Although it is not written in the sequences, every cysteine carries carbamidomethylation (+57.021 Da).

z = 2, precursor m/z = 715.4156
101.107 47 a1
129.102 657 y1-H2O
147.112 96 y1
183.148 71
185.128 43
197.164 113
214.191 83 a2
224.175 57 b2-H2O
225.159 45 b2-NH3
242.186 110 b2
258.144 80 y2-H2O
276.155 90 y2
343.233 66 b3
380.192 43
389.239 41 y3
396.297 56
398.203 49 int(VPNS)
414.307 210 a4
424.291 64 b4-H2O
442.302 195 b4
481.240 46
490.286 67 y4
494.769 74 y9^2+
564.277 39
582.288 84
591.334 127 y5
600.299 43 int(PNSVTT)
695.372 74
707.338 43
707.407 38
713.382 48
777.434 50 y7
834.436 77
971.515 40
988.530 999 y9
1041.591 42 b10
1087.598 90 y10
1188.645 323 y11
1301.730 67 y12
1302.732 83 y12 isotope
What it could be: {"KITVPNSVTTIEK": "99%"}
Elemental formula: C63H112N16O21
Monoisotopic mass: 1428.8188 Da
Error: -1.5 ppm
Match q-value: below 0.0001
Order taken from the database: P5-N6, S7-V8

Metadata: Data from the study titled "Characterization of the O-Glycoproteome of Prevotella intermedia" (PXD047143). The biological source of the sample is Prevotella intermedia ATCC 25611 = DSM 20706. Conditions of this sample: strain: ATCC 25611. Digestion was done with trypsin. The instrument used was Orbitrap Fusion Lumos.